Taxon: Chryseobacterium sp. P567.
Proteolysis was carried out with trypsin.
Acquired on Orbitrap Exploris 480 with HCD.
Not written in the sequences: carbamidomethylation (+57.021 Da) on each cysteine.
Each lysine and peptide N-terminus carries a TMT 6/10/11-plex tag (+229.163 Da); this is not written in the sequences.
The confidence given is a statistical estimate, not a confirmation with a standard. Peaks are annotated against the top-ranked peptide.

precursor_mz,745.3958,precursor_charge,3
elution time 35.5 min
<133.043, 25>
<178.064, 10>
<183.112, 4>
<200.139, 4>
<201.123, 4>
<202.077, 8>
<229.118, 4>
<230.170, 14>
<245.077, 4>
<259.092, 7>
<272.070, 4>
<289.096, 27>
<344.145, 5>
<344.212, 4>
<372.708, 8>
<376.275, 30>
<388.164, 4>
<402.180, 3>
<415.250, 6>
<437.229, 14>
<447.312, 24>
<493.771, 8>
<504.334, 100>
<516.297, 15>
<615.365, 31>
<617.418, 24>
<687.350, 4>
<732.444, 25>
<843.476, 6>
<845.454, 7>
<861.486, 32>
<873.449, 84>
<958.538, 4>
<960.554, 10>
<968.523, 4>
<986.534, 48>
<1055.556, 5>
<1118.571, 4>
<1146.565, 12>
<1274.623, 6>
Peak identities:
- 133.043: immonium C(cam)
- 183.112: internal TV-H2O
- 201.123: internal TV
- 229.118: internal VE
- 230.170: cleaved tag
- 245.077: internal ED
- 259.092: internal EE
- 289.096: internal CQ
- 344.145: internal VED
- 344.212: b1
- 376.275: y1
- 388.164: internal CQV
- 402.180: internal LCQ
- 415.250: b2
- 447.312: y2
- 504.334: y3
- 516.297: b3
- 615.365: b4
- 617.418: y4
- 732.444: y5
- 843.476: y6-H2O
- 845.454: a6
- 861.486: y6
- 873.449: b6
- 958.538: a7
- 960.554: y7
- 968.523: b7-H2O
- 986.534: b7
- 1118.571: a8
- 1146.565: b8
- 1274.623: b9
Call: NATVEELCQVEDIGAK
Posterior probability: 99%
Mods: only the fixed ones
Bond coverage: 14 of 15
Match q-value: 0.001